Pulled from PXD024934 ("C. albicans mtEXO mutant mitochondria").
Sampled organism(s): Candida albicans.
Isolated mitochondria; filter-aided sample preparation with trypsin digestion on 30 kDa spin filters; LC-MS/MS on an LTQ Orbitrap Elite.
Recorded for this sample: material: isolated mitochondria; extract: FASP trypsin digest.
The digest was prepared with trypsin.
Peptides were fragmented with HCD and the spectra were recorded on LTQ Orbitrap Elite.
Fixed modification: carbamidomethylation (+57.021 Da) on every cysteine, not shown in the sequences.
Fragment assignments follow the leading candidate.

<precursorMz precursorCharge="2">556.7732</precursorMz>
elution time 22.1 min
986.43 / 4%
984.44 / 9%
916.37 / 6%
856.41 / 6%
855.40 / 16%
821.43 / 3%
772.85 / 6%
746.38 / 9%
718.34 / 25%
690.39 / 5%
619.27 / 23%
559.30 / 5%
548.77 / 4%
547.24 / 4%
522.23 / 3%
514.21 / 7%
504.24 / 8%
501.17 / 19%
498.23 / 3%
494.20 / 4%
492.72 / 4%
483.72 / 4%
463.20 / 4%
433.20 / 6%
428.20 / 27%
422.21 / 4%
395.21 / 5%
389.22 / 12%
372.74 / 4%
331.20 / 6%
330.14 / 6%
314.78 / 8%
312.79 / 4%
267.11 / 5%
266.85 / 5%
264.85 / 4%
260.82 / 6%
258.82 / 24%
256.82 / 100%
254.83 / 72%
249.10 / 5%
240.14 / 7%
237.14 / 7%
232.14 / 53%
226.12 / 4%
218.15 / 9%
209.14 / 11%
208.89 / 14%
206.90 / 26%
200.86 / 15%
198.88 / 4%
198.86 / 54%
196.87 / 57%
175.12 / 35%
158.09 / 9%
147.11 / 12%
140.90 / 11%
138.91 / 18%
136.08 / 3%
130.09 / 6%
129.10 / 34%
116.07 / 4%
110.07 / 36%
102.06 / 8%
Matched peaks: 175.12 (y1) | 389.22 (y3) | 504.24 (y4) | 619.27 (y5) | 718.34 (y6) | 855.40 (y7) | 428.20 (y7++) | 984.44 (y8) | 492.72 (y8++) | 395.21 (b3) | 158.09 (y1-NH3) | 483.72 (y8-H2O++) | 240.14 (b2-H2O) | 102.06 (imm E) | 110.07 (imm H)
Candidate: KEHVDDVDR, probability 99%
PTMs: none; Elemental formula: C45H73N15O18; Calculated mass: 1111.5258 Da; Precursor error: +5.4 ppm; Protein match: Acyl-coenzyme A oxidase (PXP2, Q5AJD6); Protein's organism: Candida albicans; Residues whose order the peaks leave open: V7-D8